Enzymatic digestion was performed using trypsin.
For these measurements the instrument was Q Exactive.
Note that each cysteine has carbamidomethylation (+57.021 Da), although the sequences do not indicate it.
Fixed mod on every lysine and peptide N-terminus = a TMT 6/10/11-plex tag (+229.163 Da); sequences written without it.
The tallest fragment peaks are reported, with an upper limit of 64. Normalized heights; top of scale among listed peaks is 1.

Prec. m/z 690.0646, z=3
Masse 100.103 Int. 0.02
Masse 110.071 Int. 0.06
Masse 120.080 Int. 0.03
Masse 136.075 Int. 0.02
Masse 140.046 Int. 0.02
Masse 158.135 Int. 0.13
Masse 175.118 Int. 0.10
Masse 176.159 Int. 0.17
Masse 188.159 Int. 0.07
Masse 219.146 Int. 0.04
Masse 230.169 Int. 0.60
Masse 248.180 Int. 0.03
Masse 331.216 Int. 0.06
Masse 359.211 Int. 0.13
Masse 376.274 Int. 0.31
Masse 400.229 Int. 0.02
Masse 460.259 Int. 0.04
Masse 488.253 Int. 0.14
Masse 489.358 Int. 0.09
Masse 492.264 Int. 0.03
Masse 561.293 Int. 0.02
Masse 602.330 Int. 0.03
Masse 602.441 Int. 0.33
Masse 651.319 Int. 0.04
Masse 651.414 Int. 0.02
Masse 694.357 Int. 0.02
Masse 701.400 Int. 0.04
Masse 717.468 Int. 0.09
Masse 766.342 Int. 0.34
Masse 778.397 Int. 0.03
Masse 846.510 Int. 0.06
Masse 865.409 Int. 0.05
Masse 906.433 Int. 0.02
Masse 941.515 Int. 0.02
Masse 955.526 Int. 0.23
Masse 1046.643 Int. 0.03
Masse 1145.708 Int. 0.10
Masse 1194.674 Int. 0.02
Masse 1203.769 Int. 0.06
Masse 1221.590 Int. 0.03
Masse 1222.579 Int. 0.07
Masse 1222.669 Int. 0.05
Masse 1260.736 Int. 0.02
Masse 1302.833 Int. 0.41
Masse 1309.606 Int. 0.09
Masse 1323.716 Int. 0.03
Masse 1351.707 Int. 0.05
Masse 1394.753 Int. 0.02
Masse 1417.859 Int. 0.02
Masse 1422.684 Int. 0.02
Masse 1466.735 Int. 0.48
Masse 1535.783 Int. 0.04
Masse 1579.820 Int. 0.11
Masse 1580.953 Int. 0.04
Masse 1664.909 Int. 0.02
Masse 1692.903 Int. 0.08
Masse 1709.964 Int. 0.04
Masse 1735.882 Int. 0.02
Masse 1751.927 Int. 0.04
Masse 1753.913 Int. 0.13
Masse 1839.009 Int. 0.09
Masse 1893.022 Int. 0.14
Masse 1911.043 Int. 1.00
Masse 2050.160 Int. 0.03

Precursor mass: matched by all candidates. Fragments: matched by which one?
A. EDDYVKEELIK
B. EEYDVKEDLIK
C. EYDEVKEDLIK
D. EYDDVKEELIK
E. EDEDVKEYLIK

B. For the b and y ions, the match counts are 8 for A, 19 for B, 16 for C, 8 for D and 8 for E.

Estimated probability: 99%
Matched peaks: immonium Y (136.075), intact tag (230.169), a(1) (331.216), b(1) (359.211), y(1) (376.274), a(2) (460.259), b(2) (488.253), y(2) (489.358), int(KED) (602.330), y(3) (602.441), b(3) (651.319), int(DVKE) (701.400), y(4) (717.468), b(4) (766.342), y(5) (846.510), b(5) (865.409), a(6) (1194.674), y(6) (1203.769), b(6) (1222.669), y(7) (1302.833), a(7) (1323.716), b(7) (1351.707), y(8) (1417.859), b(8) (1466.735), b(9) (1579.820), a(10) (1664.909), b(10) (1692.903), y(10) (1709.964)